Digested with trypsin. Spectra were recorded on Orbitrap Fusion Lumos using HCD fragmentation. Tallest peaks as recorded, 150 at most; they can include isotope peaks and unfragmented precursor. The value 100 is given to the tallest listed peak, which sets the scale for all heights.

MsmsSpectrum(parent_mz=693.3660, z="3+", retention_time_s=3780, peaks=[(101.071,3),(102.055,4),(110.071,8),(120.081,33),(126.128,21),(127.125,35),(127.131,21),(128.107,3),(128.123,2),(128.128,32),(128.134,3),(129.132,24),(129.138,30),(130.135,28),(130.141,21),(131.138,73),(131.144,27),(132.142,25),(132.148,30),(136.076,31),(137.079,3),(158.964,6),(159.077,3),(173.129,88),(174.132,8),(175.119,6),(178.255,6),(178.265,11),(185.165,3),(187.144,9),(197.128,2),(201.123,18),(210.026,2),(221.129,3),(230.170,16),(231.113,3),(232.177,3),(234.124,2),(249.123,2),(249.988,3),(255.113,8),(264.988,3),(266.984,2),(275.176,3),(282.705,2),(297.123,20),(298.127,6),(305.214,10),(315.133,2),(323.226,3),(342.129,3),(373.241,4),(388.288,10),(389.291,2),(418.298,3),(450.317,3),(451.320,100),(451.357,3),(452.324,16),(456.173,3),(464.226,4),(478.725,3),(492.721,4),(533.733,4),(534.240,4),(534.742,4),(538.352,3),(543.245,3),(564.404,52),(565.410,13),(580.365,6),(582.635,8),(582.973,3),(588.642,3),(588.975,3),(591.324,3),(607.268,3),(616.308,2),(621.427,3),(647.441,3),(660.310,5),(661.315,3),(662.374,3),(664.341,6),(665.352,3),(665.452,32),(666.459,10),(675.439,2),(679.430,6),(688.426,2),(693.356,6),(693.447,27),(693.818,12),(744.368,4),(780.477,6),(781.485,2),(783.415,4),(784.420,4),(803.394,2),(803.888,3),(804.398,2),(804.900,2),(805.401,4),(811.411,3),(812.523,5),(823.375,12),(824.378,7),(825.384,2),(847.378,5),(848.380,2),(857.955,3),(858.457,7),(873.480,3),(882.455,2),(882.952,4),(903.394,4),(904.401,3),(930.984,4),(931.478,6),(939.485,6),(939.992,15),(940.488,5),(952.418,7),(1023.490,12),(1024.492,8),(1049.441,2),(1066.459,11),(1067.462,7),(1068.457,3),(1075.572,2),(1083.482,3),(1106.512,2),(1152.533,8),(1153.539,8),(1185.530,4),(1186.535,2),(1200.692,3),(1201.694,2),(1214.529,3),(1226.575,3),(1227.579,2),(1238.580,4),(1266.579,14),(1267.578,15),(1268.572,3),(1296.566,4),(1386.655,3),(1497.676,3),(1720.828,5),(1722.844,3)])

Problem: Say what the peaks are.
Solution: {"451.320": "y1", "173.129": "a2", "131.138": "tag reporter", "564.404": "y2", "127.125": "tag reporter", "120.081": "imm F", "665.452": "y3", "128.128": "tag reporter", "136.076": "imm Y", "129.138": "tag reporter", "132.148": "tag reporter", "130.135": "tag reporter", "131.144": "tag reporter", "132.142": "tag reporter", "129.132": "tag reporter", "126.128": "tag reporter", "127.131": "tag reporter", "130.141": "tag reporter", "201.123": "b2", "452.324": "y1 13C", "1267.578": "b11 13C", "1266.579": "b11", "565.410": "y2 13C", "1023.490": "b9", "666.459": "y3 13C", "305.214": "intact tag", "1024.492": "b9 13C", "1152.533": "b10", "174.132": "a2 13C", "1153.539": "b10 13C", "939.485": "y13++", "664.341": "b6", "931.478": "y13-NH3++ 13C", "812.523": "y4", "784.420": "a7 13C", "783.415": "a7", "930.984": "y13-NH3++", "102.055": "imm E", "1238.580": "a11", "464.226": "int(YGSR)", "647.441": "y3-H2O", "857.955": "y12++", "137.079": "imm Y 13C", "811.411": "b7", "342.129": "int(PDE)", "1497.676": "b13-NH3", "221.129": "int(FT-CO)", "456.173": "int(PDEN)", "231.113": "int(FT-H2O)", "128.134": "tag reporter", "1268.572": "b11 13C2", "128.123": "tag reporter", "282.705": "y2++", "249.123": "int(FT)"}

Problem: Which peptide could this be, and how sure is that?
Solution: {"SIYGSRFPDENFTLK[+304.2071]": "99%"}